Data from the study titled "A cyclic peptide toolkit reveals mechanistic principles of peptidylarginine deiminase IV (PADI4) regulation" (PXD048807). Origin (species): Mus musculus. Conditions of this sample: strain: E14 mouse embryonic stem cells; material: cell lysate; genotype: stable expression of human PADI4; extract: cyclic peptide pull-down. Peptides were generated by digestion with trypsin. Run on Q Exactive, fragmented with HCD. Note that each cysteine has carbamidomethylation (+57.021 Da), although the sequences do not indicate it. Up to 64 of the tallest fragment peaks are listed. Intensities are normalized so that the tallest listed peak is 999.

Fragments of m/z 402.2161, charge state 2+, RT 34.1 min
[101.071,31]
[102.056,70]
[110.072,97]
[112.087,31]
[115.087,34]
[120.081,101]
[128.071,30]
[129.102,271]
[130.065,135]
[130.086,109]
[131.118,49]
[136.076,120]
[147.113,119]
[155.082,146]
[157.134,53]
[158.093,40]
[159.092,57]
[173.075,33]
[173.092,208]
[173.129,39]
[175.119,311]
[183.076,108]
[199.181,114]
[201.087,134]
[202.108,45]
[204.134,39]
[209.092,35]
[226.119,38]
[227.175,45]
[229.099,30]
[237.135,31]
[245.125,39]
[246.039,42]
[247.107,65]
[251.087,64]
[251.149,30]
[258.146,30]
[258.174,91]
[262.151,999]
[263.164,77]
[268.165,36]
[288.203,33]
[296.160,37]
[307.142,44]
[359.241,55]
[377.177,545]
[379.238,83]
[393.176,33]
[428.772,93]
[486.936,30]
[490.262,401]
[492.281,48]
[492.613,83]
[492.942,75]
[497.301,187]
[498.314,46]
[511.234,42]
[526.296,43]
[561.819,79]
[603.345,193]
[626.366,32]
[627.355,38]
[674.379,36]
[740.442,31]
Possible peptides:
  EALLDSR: almost certain, 99%
Elemental formula: C33H58N10O13; Precursor error: -1.0 ppm; Intensity explained: 51%; Protein: Exportin-4 (Xpo4, Q9ESJ0); Protein's organism: Mus musculus
What each peak is: {"262.151": "y2", "377.177": "y3", "490.262": "y4", "175.119": "y1", "173.092": "a2", "603.345": "y5", "201.087": "b2", "199.181": "internal-LL-CO", "183.076": "b2-H2O", "102.056": "a1", "227.175": "internal-LL", "158.093": "y1-NH3", "245.125": "y2-NH3", "296.160": "b3-H2O", "674.379": "y6", "112.087": "immonium R-NH3"}